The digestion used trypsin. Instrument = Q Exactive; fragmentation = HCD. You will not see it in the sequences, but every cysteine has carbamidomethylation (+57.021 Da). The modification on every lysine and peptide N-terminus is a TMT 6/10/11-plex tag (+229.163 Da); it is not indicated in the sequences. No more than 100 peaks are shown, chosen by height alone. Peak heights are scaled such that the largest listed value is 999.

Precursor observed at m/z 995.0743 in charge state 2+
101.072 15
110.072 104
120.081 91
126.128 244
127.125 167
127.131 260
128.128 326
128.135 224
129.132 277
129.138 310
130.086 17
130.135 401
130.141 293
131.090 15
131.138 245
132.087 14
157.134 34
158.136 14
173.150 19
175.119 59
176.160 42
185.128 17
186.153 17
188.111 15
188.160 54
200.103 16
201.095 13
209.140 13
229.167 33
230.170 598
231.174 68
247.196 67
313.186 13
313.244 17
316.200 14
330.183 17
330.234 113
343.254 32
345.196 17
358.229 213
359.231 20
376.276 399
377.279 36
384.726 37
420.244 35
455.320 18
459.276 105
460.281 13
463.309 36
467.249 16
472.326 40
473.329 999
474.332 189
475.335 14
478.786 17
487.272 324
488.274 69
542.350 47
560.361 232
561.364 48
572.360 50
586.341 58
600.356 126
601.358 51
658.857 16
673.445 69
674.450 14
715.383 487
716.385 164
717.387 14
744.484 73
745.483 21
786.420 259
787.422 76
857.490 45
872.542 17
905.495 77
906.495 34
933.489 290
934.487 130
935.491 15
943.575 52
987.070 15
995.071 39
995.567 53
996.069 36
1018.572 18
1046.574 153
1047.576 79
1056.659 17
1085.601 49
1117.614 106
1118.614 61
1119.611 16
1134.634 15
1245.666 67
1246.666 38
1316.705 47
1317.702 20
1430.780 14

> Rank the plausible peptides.
QELDAFLAQALSPK
Match confidence: 99%

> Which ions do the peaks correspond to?
- Imm-Q, 101.072
- Imm-F, 120.081
- reporter ion, 126.128
- reporter ion, 127.125
- reporter ion, 127.131
- reporter ion, 128.128
- reporter ion, 128.135
- reporter ion, 129.132
- reporter ion, 129.138
- reporter ion, 130.135
- reporter ion, 130.141
- reporter ion, 131.138
- internal LA-CO, 157.134
- internal LA, 185.128
- internal AQ, 200.103
- intact tag, 230.170
- intact tag+i, 231.174
- internal LAQ, 313.186
- a1, 330.234
- b1, 358.229
- b1+i, 359.231
- y1, 376.276
- y1+i, 377.279
- y2-H2O, 455.320
- a2, 459.276
- a2+i, 460.281
- y2, 473.329
- y2+i, 474.332
- y2+2i, 475.335
- b2, 487.272
- b2+i, 488.274
- y3-H2O, 542.350
- y3, 560.361
- y3+i, 561.364
- a3, 572.360
- b3, 600.356
- b3+i, 601.358
- y4, 673.445
- y4+i, 674.450
- b4, 715.383
- b4+i, 716.385
- b4+2i, 717.387
- y5, 744.484
- y5+i, 745.483
- b5, 786.420
- b5+i, 787.422
- y6, 872.542
- a6, 905.495
- a6+i, 906.495
- b6, 933.489
- b6+i, 934.487
- b6+2i, 935.491
- y7, 943.575
- prec(2+), 995.071
- prec(2+)+i, 995.567
- prec(2+)+2i, 996.069
- a7, 1018.572
- b7, 1046.574
- b7+i, 1047.576
- y8, 1056.659
- b8, 1117.614
- b8+i, 1118.614
- b8+2i, 1119.611
- b9, 1245.666
- b9+i, 1246.666
- b10, 1316.705
- b10+i, 1317.702

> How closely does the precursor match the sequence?
The mass error is -0.4 ppm, as the calculated m/z is 995.0747.

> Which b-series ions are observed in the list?
b1, b2, b3, b4, b5, b6, b7, b8, b9 and b10.

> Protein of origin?
Constitutive coactivator of PPAR-gamma-like protein 1 (FAM120A, Q6A0A9), residues 732 to 745.